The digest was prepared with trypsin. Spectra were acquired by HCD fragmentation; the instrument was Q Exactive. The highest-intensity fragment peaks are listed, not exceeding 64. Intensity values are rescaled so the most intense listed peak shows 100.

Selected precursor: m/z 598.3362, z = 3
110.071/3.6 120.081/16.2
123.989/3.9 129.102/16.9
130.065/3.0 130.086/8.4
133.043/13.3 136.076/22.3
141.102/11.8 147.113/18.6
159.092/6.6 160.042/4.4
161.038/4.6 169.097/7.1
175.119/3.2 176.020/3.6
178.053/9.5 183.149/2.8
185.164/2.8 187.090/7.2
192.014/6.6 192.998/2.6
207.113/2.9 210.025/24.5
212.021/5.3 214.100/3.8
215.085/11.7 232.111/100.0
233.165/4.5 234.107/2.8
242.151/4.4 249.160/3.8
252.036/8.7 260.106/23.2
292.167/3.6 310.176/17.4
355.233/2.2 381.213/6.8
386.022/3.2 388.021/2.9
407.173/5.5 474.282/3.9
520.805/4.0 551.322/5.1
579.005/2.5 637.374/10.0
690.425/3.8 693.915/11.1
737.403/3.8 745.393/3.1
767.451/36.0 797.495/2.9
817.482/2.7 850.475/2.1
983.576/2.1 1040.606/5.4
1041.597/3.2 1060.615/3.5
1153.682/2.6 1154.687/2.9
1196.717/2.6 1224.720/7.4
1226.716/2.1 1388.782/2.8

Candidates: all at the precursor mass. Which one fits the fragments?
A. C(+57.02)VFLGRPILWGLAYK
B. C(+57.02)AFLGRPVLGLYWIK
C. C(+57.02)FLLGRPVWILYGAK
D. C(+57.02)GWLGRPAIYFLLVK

C(+57.02)VFLGRPILWGLAYK, labeled A. The number of matched b and y ions is 12 for A, 1 for B, 3 for C and 1 for D.

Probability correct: 99%
Peak assignments:
147.113	y1
310.176	y2
381.213	y3
551.322	y5
737.403	y6
850.475	y7
1060.615	y9
637.374	y11++
693.915	y12++
767.451	y13++
260.106	b2
407.173	b3
129.102	y1-H2O
130.086	y1-NH3
292.167	y2-H2O
133.043	a1
232.111	a2
242.151	internal-GLA
474.282	internal-FLGR
120.081	imm F
136.076	imm Y
159.092	imm W